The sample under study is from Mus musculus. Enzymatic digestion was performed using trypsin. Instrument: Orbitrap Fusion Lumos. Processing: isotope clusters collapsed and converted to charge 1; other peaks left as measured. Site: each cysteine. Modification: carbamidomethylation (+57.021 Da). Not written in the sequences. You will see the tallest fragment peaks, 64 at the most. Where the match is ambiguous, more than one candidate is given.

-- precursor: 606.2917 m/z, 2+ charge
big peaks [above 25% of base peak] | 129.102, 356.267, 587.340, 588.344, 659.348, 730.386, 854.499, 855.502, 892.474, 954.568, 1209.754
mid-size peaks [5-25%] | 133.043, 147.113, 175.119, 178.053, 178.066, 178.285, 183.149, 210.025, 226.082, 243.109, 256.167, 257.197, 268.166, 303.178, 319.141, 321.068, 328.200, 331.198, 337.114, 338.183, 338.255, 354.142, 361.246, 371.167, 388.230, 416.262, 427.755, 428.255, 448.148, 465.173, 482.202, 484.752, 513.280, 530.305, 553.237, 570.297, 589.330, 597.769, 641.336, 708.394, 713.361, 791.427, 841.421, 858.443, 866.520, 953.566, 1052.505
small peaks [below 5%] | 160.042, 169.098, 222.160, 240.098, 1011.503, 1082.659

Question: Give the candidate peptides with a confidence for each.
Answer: [Gln->pyro-Glu]-QNQQAENLQR
Confidence in the match: secure, 99%
Lower-ranked matches: n/a

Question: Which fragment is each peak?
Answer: 175.119 [y1]; 303.178 [y2]; 416.262 [y3]; 530.305 [y4]; 659.348 [y5]; 730.386 [y6]; 858.443 [y7]; 226.082 [b2]; 354.142 [b3]; 482.202 [b4]; 553.237 [b5]; 513.280 [y4-NH3]; 641.336 [y5-H2O]; 713.361 [y6-NH3]; 841.421 [y7-NH3]; 484.752 [y8-H2O²⁺]; 337.114 [b3-NH3]; 465.173 [b4-NH3]; 371.167 [int. NQQ]